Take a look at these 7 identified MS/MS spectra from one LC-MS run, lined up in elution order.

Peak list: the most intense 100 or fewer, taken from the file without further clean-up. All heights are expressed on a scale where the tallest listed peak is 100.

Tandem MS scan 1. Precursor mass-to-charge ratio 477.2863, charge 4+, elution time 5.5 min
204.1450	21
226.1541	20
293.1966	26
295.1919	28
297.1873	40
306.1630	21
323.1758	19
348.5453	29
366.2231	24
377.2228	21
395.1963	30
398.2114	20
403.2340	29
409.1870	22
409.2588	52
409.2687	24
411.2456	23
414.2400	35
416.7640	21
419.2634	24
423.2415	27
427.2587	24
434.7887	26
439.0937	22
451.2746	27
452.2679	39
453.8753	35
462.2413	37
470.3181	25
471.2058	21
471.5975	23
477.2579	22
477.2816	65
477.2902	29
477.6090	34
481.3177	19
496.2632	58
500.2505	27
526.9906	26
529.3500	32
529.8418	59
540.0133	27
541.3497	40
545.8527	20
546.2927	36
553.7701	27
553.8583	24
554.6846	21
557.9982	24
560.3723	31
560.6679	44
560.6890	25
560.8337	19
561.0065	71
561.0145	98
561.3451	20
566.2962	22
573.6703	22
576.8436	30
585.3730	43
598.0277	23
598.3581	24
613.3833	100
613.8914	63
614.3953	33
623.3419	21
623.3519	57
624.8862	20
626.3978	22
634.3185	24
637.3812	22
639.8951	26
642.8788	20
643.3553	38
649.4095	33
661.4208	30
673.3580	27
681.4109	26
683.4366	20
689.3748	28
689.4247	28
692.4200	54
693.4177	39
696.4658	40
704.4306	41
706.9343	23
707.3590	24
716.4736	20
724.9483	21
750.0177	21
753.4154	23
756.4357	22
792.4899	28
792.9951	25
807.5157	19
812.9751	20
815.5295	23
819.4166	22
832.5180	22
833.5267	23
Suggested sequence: PEPAKSAPAPKKGSKKALT
Chance of being right: 90%
Molecular formula: C85H148N24O25
Theoretical neutral mass: 1905.1047 Da
Mass error: +5.9 ppm
Intensity explained: 20%
Protein: Histone H2B type 1-H (H2bc9, Q64478)
Peaks accounted for: y5 560.37, y7 704.43, y8 832.52, y8++ 416.76, y12++ 613.38, y12+++ 409.26, y14++ 692.42, y17+++ 560.67, b4 395.20, y13-H2O++ 639.90, precursor++++ 477.28, y17+++ 13C 561.01, y17+++ 13C2 561.35, y8 13C 833.53

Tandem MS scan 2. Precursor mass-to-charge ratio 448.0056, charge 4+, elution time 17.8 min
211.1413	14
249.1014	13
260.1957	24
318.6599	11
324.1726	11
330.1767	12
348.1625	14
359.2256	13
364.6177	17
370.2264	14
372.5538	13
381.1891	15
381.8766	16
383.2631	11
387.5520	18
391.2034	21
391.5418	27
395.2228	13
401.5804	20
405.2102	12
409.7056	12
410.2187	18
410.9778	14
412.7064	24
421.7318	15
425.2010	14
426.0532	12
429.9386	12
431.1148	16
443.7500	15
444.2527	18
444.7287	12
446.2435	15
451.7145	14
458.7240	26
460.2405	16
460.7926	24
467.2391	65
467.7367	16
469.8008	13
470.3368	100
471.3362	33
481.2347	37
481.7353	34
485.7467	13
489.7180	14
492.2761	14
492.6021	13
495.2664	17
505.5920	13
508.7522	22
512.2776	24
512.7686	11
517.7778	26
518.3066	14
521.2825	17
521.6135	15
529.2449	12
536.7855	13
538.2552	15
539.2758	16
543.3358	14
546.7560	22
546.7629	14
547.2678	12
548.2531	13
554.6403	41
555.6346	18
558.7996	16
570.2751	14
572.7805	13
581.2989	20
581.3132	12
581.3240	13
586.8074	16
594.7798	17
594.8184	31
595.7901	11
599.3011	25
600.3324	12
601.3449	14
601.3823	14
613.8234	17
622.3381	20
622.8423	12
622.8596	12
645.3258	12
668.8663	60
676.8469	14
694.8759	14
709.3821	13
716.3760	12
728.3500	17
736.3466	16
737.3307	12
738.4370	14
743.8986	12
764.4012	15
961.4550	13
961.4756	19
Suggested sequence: KVPQHKDFAHMPLLK
Chance of being right: 99%
Molecular formula: C83H133N23O19S
Theoretical neutral mass: 1787.9869 Da
Mass error: +3.6 ppm
Intensity explained: 22%
Protein: Sterol 26-hydroxylase, mitochondrial (Cyp27a1, Q9DBG1)
Peaks accounted for: y2 260.20, y4 470.34, y5 601.38, y6 738.44, y10++ 600.33, y11++ 668.87, y11+++ 446.24, y13+++ 521.28, b10++ 594.82, b2-NH3 211.14, b9-NH3++ 517.78, precursor-NH3++++ 443.75, HKD internal 381.19, y4 13C 471.34, y13+++ 13C 521.61

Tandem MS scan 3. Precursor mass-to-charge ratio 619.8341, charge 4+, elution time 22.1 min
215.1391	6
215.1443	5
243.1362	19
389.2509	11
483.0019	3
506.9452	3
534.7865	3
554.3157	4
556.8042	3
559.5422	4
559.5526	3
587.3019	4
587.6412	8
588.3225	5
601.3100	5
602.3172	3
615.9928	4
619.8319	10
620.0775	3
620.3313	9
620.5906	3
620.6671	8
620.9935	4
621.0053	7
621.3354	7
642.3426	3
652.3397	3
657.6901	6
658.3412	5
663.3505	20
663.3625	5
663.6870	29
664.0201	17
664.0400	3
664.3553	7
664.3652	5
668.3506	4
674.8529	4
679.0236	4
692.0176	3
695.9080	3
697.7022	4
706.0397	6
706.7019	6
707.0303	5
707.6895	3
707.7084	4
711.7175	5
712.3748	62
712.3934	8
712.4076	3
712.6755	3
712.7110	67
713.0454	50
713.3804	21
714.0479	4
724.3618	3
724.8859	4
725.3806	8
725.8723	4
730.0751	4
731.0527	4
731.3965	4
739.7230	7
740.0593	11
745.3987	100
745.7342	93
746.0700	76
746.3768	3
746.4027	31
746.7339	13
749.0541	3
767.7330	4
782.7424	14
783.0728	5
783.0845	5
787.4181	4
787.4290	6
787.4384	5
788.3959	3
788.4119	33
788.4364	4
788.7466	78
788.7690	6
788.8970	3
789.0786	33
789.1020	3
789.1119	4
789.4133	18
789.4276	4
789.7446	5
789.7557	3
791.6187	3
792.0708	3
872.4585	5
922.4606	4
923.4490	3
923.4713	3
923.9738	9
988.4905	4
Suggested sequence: LEVFQVSHPRRQPDTPAELRT
Chance of being right: 98%
Molecular formula: C108H174N34O33
Theoretical neutral mass: 2475.2983 Da
Mass error: +3.6 ppm
Intensity explained: 59%
Protein: Maleylacetoacetate isomerase (Gstz1, Q9WVL0)
Peaks accounted for: y3 389.25, y7 787.43, y11++ 642.34, y15+++ 587.64, y17+++ 663.35, y18+++ 712.37, y19+++ 745.40, y20+++ 788.41, b2 243.14, y15-NH3++ 872.46, b8-NH3 923.45, b10-H2O++ 588.32, a2 215.14, precursor++++ 619.83, precursor++++ 13C 620.08, precursor++++ 13C2 620.33, y17+++ 13C 663.69, y17+++ 13C2 664.02, y17+++ 13C3 664.36, y19+++ 13C 745.73, y19+++ 13C2 746.07, y19+++ 13C3 746.40, y20+++ 13C 788.75, y20+++ 13C2 789.08, y20+++ 13C3 789.41

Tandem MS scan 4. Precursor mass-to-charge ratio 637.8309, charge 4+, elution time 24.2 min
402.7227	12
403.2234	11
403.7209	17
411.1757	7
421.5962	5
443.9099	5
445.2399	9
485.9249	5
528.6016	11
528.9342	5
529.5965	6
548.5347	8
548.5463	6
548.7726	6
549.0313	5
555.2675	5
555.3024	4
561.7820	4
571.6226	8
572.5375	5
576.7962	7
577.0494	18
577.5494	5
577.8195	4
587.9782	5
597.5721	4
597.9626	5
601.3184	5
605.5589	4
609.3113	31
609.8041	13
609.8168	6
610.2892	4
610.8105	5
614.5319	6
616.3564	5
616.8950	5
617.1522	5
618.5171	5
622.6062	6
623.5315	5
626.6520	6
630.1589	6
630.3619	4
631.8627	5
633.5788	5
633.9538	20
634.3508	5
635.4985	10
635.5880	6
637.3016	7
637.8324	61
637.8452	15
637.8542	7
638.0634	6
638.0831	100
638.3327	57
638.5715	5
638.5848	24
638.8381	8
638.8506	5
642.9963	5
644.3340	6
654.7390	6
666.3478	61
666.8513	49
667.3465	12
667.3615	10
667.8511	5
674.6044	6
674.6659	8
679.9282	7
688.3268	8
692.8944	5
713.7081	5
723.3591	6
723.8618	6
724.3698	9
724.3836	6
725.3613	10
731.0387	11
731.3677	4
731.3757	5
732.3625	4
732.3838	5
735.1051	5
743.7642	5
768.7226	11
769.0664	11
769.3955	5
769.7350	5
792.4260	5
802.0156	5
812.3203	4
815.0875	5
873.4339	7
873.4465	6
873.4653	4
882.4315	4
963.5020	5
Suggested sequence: LMLHQTIQHDPLTTDLRSSADR
Chance of being right: 90%
Molecular formula: C107H178N34O36S
Theoretical neutral mass: 2547.2864 Da
Mass error: +3.2 ppm
Intensity explained: 30%
Protein: CXXC-type zinc finger protein 1 (Cxxc1, Q9CWW7)
Peaks accounted for: y7++ 402.72, y12++ 666.35, y13++ 723.86, y14+++ 528.60, y17++ 963.50, y19+++ 731.04, b6 724.38, b10++ 609.31, precursor-NH3++++ 633.58, precursor++++ 637.83, y7++ 13C 403.22, y14+++ 13C 528.93, b10++ 13C 609.82, y12++ 13C 666.85, y13++ 13C 724.37, y19+++ 13C 731.37, y19+++ 13C 731.38

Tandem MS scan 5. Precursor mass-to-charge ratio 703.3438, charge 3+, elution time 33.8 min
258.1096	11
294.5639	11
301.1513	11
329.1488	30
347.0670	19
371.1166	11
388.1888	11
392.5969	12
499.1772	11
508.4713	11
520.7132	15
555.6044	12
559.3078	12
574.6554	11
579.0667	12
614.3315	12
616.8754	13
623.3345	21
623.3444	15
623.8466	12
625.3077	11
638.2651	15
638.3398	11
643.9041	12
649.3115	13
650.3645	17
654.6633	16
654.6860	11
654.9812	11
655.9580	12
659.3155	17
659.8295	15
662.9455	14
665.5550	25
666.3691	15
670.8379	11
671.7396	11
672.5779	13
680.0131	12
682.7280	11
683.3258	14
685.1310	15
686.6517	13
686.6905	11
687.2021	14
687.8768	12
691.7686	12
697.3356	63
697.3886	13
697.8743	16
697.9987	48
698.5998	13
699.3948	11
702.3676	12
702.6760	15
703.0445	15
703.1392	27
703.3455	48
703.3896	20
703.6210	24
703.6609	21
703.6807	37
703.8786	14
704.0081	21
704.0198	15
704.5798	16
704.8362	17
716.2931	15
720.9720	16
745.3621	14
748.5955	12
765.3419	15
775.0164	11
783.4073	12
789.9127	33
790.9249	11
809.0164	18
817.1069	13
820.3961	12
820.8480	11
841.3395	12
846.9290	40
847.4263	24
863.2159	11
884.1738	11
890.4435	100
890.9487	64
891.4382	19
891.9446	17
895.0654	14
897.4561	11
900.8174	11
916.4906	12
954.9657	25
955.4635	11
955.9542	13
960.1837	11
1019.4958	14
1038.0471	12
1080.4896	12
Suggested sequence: AGAESDGQFQFTGIKKYFN
Chance of being right: 90%
Molecular formula: C96H138N24O30
Theoretical neutral mass: 2107.0011 Da
Mass error: +4.0 ppm
Intensity explained: 29%
Protein: ATP synthase F(0) complex subunit k, mitochondrial (Atp5mk, Q78IK2)
Peaks accounted for: y5 699.39, y9++ 559.31, y10++ 623.33, y14++ 846.93, y15++ 890.44, y16++ 954.97, b4 329.15, b8 716.29, y10-H2O++ 614.33, y11-H2O++ 687.88, a4 301.15, precursor-H2O+++ 697.34, precursor+++ 703.35, GAE internal 258.11, y14++ 13C 847.43, y15++ 13C 890.95, y16++ 13C 955.46

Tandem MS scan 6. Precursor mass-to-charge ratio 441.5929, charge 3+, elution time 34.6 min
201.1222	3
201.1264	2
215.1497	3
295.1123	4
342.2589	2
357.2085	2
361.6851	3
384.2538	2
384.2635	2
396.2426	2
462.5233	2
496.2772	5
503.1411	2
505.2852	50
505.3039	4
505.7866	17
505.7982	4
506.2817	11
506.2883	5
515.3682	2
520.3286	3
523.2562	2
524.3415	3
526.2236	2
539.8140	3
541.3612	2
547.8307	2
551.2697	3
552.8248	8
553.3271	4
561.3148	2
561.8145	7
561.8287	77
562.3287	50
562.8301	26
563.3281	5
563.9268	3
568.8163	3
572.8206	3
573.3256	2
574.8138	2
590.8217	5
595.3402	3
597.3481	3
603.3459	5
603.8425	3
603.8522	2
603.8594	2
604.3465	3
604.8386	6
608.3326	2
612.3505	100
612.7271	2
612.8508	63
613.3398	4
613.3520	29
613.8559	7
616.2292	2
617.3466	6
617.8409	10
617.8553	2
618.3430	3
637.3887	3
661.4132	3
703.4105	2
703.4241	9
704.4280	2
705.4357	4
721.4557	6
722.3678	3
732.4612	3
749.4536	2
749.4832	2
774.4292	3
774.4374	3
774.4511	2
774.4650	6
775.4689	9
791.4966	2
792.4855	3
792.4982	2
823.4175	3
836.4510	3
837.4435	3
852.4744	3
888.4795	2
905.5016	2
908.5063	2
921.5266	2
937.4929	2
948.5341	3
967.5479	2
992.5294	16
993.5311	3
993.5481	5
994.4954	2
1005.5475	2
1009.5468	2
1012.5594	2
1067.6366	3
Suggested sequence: VTLSMAYRLLR
Chance of being right: 90%
Molecular formula: C59H103N17O15S
Theoretical neutral mass: 1321.7540 Da
Mass error: +2.1 ppm
Intensity explained: 69%
Protein: Microsomal glutathione S-transferase 1 (Mgst1, Q91VS7)
Peaks accounted for: y6 791.50, y6++ 396.24, y8 1009.55, y8++ 505.29, y9++ 561.83, y10++ 612.35, b2 201.12, y3-NH3 384.26, y5-NH3 703.42, y6-NH3 774.47, y7-NH3 905.50, y8-NH3 992.53, y8-H2O++ 496.28, y9-H2O++ 552.82, y10-H2O++ 603.35, y8++ 13C 505.79, y8++ 13C2 506.29, y9-H2O++ 13C 553.33, y9++ 13C 562.33, y9++ 13C2 562.83, y9++ 13C3 563.33, y10-H2O++ 13C 603.84, y10-H2O++ 13C 603.85, y10-H2O++ 13C2 604.35, y10++ 13C 612.85, y10++ 13C2 613.35, y10++ 13C3 613.86, y5-NH3 13C 704.43, y8-NH3 13C 993.53

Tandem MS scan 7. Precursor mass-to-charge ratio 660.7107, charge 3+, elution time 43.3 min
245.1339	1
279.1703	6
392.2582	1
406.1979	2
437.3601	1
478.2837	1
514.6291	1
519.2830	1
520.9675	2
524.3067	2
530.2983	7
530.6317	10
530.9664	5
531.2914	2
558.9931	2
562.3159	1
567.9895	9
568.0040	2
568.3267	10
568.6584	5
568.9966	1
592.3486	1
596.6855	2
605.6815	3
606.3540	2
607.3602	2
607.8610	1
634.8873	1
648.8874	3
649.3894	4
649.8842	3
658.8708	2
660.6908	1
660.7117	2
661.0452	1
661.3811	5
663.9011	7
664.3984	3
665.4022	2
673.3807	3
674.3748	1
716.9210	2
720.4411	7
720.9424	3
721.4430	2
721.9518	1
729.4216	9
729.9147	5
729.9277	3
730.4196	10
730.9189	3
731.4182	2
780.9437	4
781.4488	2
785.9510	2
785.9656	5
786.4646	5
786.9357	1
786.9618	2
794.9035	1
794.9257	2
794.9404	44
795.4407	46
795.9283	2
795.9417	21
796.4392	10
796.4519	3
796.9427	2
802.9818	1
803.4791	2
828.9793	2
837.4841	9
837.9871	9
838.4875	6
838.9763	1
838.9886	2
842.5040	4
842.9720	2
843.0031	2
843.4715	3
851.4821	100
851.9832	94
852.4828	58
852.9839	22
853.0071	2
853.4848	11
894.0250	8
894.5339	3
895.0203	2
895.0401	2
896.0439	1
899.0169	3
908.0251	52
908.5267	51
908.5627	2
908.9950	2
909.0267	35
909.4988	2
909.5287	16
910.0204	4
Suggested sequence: MLMPKKNRIAIYELLF
Chance of being right: 99%
Molecular formula: C93H154N22O21S2
Theoretical neutral mass: 1979.1100 Da
Mass error: +0.1 ppm
Intensity explained: 73%
Peaks accounted for: y2 279.17, y3 392.26, y13++ 802.98, b2 245.13, b6 729.42, b7 843.47, b10++ 592.35, b11++ 648.89, b12++ 730.42, b13++ 794.94, b14++ 851.48, b15++ 908.03, b14-NH3++ 842.97, b15-H2O++ 899.02, precursor+++ 660.71, IYE internal 406.20, IYEL internal 519.28, b11++ 13C 649.39, precursor+++ 13C 661.05, b12++ 13C 730.92, b12++ 13C2 731.42, b13++ 13C 795.44, b13++ 13C2 795.94, b13++ 13C3 796.44, y13++ 13C 803.48, b14++ 13C 851.98, b14++ 13C2 852.48, b14++ 13C3 852.98, b15++ 13C 908.53, b15++ 13C2 909.03, b15++ 13C3 909.53

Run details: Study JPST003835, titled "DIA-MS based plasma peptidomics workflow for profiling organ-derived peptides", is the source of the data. Sample: Mus musculus. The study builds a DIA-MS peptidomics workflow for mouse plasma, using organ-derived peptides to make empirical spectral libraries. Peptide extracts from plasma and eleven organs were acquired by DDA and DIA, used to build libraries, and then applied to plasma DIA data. Experimental condition: material: liver; extract: endogenous peptide extract. Enzyme: none (no digestion step). For these measurements the instrument was timsTOF HT.